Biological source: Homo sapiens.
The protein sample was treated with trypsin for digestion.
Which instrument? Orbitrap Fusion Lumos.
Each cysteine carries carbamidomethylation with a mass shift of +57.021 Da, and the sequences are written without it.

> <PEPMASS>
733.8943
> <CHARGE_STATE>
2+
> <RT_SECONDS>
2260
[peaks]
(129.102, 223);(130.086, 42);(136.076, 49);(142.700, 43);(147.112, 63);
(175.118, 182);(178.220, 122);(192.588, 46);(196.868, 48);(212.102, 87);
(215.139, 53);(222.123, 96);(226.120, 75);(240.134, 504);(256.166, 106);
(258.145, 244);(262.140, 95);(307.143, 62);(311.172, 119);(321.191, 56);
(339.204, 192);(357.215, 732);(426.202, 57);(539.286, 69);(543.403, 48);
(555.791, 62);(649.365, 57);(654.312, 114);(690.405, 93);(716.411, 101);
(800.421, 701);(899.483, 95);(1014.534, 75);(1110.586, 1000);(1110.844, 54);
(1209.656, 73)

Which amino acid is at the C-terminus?
K, lysine.

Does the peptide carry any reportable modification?
No modifications to list.

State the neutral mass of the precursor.
Mass (neutral) 1465.774 Da, computed as (m/z − 1.00728) × 2.

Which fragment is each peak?
147.112 [y1], 262.140 [y2], 800.421 [y7], 899.483 [y8], 1110.586 [y10], 555.791 [y10²⁺], 1209.656 [y11], 258.145 [b2], 357.215 [b3], 129.102 [y1-H2O], 130.086 [y1-NH3], 240.134 [b2-H2O], 339.204 [b3-H2O], 649.365 [b6-H2O], 212.102 [internal PN], 226.120 [internal PQ], 311.172 [internal VPN], 426.202 [internal PQEA], 539.286 [internal PQEAL], 654.312 [internal PQEALD]

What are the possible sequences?
- EKVPNVPQEALDK 0.99

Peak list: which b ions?
b2 and b3.

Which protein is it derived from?
von Willebrand factor A domain-containing protein 8 (VWA8, A3KMH1), residues 622 to 634.

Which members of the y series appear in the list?
y1, y2, y7, y8, y10 and y11.